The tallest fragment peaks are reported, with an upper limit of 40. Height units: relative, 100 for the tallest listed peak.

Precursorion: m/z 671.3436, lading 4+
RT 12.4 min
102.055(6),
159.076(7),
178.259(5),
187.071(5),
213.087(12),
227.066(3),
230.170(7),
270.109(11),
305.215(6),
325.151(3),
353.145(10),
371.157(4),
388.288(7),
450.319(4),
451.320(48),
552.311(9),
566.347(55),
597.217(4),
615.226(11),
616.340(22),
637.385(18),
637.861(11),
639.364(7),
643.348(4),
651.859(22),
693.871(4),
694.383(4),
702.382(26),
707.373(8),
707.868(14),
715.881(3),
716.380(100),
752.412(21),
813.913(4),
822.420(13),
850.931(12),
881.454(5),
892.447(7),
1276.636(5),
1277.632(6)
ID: QK[TMTpro]QREEQAEPDGTEDADK[TMTpro]
Confidence: 0.99
Chemical formula: C98[13C]14H182N28[15N]4O43
Theoretical neutral mass: 2681.3390 Da
Mass error: +2.4 ppm
Bond coverage: 11 of 17
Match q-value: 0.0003
Source protein: Myosin-6 (Myh6, Q02566)
Organism: Mus musculus
Observed mass: 2681.345 Da
Residues whose order the peaks leave open: Q1-E6, P10-D11
Annotated peaks:
102.055(6) (Imm-E),
159.076(7) (internal GT),
178.259(5) (?),
187.071(5) (internal DA),
213.087(12) (internal PD),
227.066(3) (?),
230.170(7) (?),
270.109(11) (internal PDG),
305.215(6) (tag ion),
325.151(3) (?),
353.145(10) (?),
371.157(4) (internal PDGT),
388.288(7) (?),
450.319(4) (?),
451.320(48) (y1),
552.311(9) (b6++),
566.347(55) (y2),
597.217(4) (?),
615.226(11) (internal PDGTED),
616.340(22) (b7++),
637.385(18) (y3),
637.861(11) (?),
639.364(7) (?),
643.348(4) (b8-NH3++),
651.859(22) (b8++),
693.871(4) (?),
694.383(4) (?),
702.382(26) (?),
707.373(8) (b9-H2O++),
707.868(14) (b9-NH3++),
715.881(3) (?),
716.380(100) (b9++),
752.412(21) (y4),
813.913(4) (b11-NH3++),
822.420(13) (b11++),
850.931(12) (b12++),
881.454(5) (y5),
892.447(7) (b13-H2O++),
1276.636(5) (?),
1277.632(6) (?)

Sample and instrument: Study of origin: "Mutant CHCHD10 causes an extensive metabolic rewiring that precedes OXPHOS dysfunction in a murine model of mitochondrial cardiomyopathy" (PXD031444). Derived from Mus musculus. Sample conditions: material: heart. enzyme=trypsin. Instrument = Orbitrap Fusion Lumos; fragmentation = HCD.